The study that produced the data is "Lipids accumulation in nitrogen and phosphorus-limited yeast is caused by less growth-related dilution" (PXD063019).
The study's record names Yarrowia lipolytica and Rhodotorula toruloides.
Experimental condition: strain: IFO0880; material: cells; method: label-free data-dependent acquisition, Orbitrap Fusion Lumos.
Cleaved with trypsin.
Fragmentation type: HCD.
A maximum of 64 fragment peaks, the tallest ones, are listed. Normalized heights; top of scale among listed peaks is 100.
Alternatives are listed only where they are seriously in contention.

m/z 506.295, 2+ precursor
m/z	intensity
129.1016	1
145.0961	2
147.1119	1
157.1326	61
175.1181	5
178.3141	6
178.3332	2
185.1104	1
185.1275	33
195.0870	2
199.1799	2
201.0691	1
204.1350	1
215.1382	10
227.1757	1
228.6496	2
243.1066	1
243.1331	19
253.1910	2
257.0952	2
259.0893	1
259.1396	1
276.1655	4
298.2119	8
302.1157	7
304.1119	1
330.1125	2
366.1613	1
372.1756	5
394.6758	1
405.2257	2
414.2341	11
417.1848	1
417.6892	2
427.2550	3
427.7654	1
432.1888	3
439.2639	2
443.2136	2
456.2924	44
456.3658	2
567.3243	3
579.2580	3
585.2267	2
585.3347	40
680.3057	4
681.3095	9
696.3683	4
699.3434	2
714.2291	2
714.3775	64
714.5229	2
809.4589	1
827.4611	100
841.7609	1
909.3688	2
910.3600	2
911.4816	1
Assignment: AILEEPALR
Confidence in the match: very high
Mods: none; Bond coverage: 5 of 8; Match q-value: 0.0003; Order not fixed by the main ion series: A1-I2, P6-L8
Annotation:
157.1326 a2
175.1181 y1
185.1275 b2
199.1799 int IL-CO
215.1382 int LE-CO
227.1757 int IL
228.6496 y4²⁺
243.1331 int LE
298.2119 b3
372.1756 int LEE
405.2257 y7-H2O²⁺
414.2341 y7²⁺
427.2550 b4
439.2639 y4-NH3
456.2924 y4
567.3243 y5-H2O
585.3347 y5
696.3683 y6-H2O
714.3775 y6
827.4611 y7